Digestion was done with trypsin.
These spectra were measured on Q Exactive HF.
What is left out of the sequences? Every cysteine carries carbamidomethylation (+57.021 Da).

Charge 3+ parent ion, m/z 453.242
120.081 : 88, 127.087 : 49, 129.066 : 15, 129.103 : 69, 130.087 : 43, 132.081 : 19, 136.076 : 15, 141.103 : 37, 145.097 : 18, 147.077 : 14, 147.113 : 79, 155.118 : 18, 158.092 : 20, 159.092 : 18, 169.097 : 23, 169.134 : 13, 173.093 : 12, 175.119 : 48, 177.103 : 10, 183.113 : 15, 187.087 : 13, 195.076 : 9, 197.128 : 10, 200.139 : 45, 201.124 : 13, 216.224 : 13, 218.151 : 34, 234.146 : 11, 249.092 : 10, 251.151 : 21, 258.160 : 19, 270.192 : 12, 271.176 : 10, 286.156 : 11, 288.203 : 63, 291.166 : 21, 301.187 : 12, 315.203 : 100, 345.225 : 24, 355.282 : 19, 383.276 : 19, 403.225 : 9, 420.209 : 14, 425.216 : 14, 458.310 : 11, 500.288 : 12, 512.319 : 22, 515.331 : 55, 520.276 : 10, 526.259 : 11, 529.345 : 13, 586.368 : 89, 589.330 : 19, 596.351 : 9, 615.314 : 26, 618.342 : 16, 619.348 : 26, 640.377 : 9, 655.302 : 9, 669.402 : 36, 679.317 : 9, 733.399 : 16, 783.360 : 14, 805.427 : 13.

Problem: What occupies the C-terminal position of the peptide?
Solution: Lysine, i.e. K.

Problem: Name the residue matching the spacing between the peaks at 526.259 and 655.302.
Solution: The residue mass of glutamate (E) is 129.043, which matches the gap of 129.043.

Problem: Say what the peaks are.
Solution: 315.203 -> y3+; 120.081 -> Imm-F; 147.113 -> y1+; 129.103 -> y1-H2O+; 200.139 -> y2-H2O+; 130.087 -> y1-NH3+; 218.151 -> y2+; 147.077 -> a2+; 425.216 -> b4+; 783.360 -> b7+; 201.124 -> y2-NH3+; 526.259 -> b5+; 655.302 -> b6+

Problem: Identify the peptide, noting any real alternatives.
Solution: SSIHTEQFIPAK
Estimated confidence: 99%

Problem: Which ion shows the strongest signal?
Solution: m/z 315.203 is labelled y3+, which refers to the last 3 residues (PAK), charge 1+.

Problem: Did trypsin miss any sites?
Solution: It has none.

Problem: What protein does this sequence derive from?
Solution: Chromosome partition protein MukE (mukE, B4ET38, Proteus mirabilis), residues 9 to 20.

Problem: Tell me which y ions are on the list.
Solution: y1, y2 and y3.